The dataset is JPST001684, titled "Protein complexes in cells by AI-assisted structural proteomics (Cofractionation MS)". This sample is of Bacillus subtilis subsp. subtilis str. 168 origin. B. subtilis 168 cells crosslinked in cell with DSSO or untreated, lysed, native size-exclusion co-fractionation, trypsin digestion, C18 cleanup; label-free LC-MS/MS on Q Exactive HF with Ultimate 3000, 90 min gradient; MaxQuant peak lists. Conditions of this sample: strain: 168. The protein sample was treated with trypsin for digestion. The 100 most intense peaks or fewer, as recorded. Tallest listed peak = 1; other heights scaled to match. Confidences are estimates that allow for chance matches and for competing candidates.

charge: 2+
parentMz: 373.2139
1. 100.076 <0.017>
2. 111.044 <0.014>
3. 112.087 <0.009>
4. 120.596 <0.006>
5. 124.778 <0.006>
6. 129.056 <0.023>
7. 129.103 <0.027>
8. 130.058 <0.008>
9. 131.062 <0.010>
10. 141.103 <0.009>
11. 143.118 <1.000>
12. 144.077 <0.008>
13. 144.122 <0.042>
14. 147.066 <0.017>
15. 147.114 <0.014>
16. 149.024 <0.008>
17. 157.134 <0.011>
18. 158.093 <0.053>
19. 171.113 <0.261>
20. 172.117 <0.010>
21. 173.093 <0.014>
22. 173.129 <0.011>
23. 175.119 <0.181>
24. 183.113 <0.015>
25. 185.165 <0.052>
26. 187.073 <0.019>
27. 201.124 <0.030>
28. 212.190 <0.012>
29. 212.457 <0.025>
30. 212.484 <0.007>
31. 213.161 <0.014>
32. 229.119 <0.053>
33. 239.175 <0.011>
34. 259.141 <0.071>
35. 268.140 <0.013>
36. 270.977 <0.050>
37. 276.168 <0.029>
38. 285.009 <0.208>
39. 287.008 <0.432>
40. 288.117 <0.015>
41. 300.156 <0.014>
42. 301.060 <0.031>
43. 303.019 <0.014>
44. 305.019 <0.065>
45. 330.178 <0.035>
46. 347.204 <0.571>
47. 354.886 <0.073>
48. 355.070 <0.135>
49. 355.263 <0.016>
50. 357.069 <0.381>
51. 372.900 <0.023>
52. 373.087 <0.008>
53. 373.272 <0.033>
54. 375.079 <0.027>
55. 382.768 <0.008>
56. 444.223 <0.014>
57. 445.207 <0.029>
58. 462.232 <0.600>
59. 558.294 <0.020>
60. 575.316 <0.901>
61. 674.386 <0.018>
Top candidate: AVIDATR - secure, 99%
Elemental formula: C31H56N10O11
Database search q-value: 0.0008
Residues the ladder does not order: none
Fragment ions: 143.118: a2 | 575.316: y5 | 462.232: y4 | 347.204: y3 | 171.113: b2 | 175.119: y1 | 259.141: y2-NH3 | 158.093: y1-NH3 | 229.119: int. ID | 185.165: int. VI-CO | 144.122: a2 iso1 | 330.178: y3-NH3 | 201.124: int. ID-CO | 276.168: y2 | 445.207: y4-NH3 | 558.294: y5-NH3 | 187.073: int. DA | 674.386: y6 | 288.117: int. DAT | 444.223: y4-H2O | 300.156: int. IDA | 173.093: int. AT | 213.161: int. VI | 172.117: b2 iso1 | 112.087: imm(R-NH3)